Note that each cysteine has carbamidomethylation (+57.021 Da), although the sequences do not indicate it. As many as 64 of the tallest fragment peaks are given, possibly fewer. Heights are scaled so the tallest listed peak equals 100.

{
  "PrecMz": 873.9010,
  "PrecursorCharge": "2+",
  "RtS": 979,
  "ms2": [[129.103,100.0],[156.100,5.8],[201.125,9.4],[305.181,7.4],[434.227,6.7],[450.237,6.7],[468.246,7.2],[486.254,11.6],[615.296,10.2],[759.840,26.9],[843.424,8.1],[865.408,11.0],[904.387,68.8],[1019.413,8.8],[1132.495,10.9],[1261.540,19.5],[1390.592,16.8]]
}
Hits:
  EVKEEIDPDEEESAK [99%]
Chemical formula: C72H115N17O33; Precursor error: +1.8 ppm; Backbone bonds with an ion: 8 of 14; Protein: Ribosome biogenesis protein BMS1 homolog (BMS1, Q14692); Protein positions: 808-822; Protein's organism: Homo sapiens; Observed mass: 1745.787 Da; Order not fixed by the main ion series: E1-V2, P8-E11, S13-K15
Peak assignments: 305.181 -> y3; 434.227 -> y4; 904.387 -> y8; 1019.413 -> y9; 1132.495 -> y10; 1261.540 -> y11; 1390.592 -> y12; 759.840 -> y13++; 486.254 -> b4; 615.296 -> b5; 129.103 -> y1-H2O; 468.246 -> b4-H2O; 201.125 -> a2

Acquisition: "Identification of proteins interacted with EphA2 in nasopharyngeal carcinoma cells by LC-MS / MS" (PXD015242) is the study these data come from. In terms of species, the sample is from Homo sapiens. The study sought proteins that interact with the receptor tyrosine kinase EphA2 in nasopharyngeal carcinoma cells. EphA2 complexes were co-immunoprecipitated from 5-8F cell lysates, resolved by SDS-PAGE, and the whole lane was cut into bands of different molecular weight; each band was analysed by LC-MS/MS in three replicates. Sample conditions: strain: 5-8F nasopharyngeal carcinoma cell line; material: cell lysate; health: nasopharyngeal carcinoma; extract: anti-EphA2 co-immunoprecipitate, SDS-PAGE in-gel tryptic digest. The enzyme used for digestion was trypsin. Mass spectrometer: Q Exactive. Fragmentation method: HCD.